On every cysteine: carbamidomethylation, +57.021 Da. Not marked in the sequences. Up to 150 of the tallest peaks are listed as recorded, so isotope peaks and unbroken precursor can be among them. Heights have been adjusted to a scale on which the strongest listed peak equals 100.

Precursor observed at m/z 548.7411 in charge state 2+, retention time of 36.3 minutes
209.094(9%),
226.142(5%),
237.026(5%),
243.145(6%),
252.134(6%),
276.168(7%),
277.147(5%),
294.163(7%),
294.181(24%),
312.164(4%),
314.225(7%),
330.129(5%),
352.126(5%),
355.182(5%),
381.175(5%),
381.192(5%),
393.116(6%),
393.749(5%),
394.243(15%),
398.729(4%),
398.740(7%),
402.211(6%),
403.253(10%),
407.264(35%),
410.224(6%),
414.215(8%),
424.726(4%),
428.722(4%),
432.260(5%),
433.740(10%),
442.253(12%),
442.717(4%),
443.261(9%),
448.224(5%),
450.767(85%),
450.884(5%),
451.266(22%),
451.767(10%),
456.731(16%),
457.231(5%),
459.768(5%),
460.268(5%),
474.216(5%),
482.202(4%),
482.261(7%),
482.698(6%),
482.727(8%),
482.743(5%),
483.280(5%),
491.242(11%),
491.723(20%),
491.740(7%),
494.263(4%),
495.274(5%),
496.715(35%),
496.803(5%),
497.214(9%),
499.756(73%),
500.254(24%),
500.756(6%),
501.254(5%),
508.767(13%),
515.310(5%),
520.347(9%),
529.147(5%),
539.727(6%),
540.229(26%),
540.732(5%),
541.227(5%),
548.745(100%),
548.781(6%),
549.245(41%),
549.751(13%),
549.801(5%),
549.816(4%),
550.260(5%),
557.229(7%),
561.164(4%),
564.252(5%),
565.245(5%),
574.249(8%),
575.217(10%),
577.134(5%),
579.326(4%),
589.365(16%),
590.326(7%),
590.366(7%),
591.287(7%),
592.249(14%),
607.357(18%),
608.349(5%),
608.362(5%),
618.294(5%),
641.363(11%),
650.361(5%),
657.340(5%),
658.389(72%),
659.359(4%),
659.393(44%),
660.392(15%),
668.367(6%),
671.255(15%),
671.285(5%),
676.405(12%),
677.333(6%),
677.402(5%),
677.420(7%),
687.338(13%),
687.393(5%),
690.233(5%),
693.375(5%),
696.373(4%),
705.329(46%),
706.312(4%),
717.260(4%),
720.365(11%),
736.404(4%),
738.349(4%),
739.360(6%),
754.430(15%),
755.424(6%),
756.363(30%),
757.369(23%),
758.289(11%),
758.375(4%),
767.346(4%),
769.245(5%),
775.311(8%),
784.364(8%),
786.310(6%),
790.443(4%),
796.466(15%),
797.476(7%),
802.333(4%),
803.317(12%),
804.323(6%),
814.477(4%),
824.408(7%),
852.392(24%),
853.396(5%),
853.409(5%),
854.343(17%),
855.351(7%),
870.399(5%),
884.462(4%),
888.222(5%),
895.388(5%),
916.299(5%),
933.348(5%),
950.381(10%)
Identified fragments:
y2 +FK	294.18
y3 +L	407.26
y4 +L	520.35
y5 +S[+79.9663]	687.34
y6 +S[+79.9663]	854.34
y7(2+) +K	491.72
b2 +NK	243.15
b4 +S[+79.9663]S[+79.9663]	577.13
b5 +L	690.23
b6 +L	803.32
b7 +F	950.38
y2-H2O	276.17
y5-H3PO4	589.37
y6-H3PO4	756.36
y7-H3PO4	884.46
b3-H3PO4	312.16
b3-NH3	393.12
b5-H3PO4	592.25
b6-H3PO4	705.33
b7-H3PO4	852.39
b7-NH3	933.35
a6	775.31
parent-H3PO4(2+)	499.76
parent-NH3(2+)	540.23
parent(2+)	548.75
parent-H3PO4(2+) 13C	500.25
parent-H3PO4(2+) 13C2	500.76
parent-H3PO4(2+) 13C3	501.25
parent-NH3(2+) 13C	540.73
parent(2+) 13C	549.25
parent(2+) 13C2	549.75
y5-H3PO4 13C	590.37
y6-H3PO4 13C	757.37
y6-H3PO4 13C2	758.38
b6 13C	804.32
b7-H3PO4 13C	853.40
y6 13C	855.35
Assignment: NKS[+79.9663]S[+79.9663]LLFK
Match confidence: very high, 99%
Close rivals: nothing close
Modifications: phosphorylation on S3 and phosphorylation on S4; Chemical formula: C43H75N11O18P2; Calculated mass: 1095.4767 Da; Intensity explained: 40%; Bonds covered: 7 of 7; Order taken from the database: none

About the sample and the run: Origin (species): Homo sapiens. Enzymatic digestion was performed using trypsin. The experiment used autoflex as its mass spectrometer.